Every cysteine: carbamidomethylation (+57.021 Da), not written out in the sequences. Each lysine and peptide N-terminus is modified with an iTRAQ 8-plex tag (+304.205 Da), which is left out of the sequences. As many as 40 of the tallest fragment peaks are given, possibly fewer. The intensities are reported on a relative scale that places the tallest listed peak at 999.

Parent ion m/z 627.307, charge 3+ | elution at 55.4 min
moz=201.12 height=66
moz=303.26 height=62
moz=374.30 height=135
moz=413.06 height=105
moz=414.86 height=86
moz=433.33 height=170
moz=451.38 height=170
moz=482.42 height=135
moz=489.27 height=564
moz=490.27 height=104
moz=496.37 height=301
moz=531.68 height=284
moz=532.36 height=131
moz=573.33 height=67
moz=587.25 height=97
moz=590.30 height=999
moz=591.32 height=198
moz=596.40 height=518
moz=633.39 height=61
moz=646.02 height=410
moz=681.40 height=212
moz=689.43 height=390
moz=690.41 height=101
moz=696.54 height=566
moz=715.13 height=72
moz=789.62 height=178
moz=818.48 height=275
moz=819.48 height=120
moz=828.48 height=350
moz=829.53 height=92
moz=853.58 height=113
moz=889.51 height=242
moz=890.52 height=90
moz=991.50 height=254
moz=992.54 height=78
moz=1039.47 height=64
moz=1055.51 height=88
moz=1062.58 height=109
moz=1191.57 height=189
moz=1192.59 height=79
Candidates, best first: {"QTM(ox)FYAEVTDAQR": "high"}
Modifications: oxidation on M3; Formula: C74[13C]7H126N21[15N]O27S; Share of listed intensity explained: 89%; Bonds covered: 11 of 12; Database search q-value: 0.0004; Precursor neutral mass: 1878.899 Da; Residues the ladder does not order: T2-M3
Labelled peaks:
303.26: y2
374.30: y3
414.86: b4 2+
433.33: b1
489.27: y4
490.27: y4 isotope
496.37: b5 2+
531.68: b6 2+
573.33: y5-NH3
587.25: b7-H2O 2+
590.30: y5
591.32: y5 isotope
596.40: b7 2+
646.02: b8 2+
681.40: b3
689.43: y6
690.41: y6 isotope
696.54: b9 2+
789.62: b11 2+
818.48: y7
819.48: y7 isotope
828.48: b4
829.53: b4 isotope
853.58: b12 2+
889.51: y8
890.52: y8 isotope
991.50: b5
992.54: b5 isotope
1062.58: b6
1191.57: b7
1192.59: b7 isotope

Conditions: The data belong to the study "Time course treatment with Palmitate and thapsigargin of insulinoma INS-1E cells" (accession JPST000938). The sample was sourced from Rattus rattus. Proteolysis was carried out with trypsin. Acquired on LTQ Orbitrap Velos with CID. Expect fragment mass errors of up to 0.5 m/z.